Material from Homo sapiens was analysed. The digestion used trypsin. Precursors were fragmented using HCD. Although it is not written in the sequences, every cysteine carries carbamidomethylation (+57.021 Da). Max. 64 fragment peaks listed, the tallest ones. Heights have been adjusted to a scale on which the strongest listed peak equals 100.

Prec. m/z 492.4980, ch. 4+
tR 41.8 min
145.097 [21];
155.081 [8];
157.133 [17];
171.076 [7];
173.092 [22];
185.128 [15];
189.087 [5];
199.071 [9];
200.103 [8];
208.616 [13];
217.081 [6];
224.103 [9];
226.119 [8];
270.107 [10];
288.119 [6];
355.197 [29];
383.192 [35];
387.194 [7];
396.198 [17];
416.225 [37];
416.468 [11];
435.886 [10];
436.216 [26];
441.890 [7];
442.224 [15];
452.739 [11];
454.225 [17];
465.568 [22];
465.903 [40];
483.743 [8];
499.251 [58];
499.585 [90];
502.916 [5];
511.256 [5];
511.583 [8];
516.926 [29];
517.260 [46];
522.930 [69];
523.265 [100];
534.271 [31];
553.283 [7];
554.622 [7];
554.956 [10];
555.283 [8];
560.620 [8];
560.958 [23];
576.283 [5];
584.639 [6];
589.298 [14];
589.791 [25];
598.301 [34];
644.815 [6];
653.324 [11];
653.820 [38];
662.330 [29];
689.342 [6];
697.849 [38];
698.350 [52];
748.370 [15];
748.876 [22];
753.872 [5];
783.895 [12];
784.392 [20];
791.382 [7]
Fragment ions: 523.265 y14+++ M+1, 499.585 y13+++ M+1, 522.930 y14+++, 499.251 y13+++, 698.350 y12++ M+1, 653.820 y11-NH3++, 697.849 y12++, 416.225 y4+, 383.192 b4-H2O+, 598.301 y10++, 534.271 y9++, 662.330 y11++, 589.791 y10-NH3++, 173.092 internal AT, 748.876 y13++ M+1, 465.568 y12+++, 145.097 internal AT-CO, 784.392 y14++ M+1, 396.198 y7++, 157.133 internal AL-CO, 454.225 b5-H2O+, 748.370 y13++, 185.128 internal AL, 589.298 y10-H2O++, 208.616 y4++, 783.895 y14++, 653.324 y11-H2O++, 452.739 y8++, 270.107 b3-H2O+, 199.071 b2-H2O+, 560.620 y15+++, 200.103 y4-NH3++, 155.081 internal AT-H2O, 791.382 y7+, 441.890 y11+++, 553.283 y5+, 387.194 y7-H2O++, 288.119 b3+, 217.081 b2+, 189.087 a2+
Hits:
  ESALATAQQYLHTHPSGR, high, 99%
Mods: none; Precursor mass error: -1.4 ppm; Matched intensity: 75%; Backbone bonds with an ion: 12 of 17; From protein: Advillin (AVIL, O75366); Taxon: Homo sapiens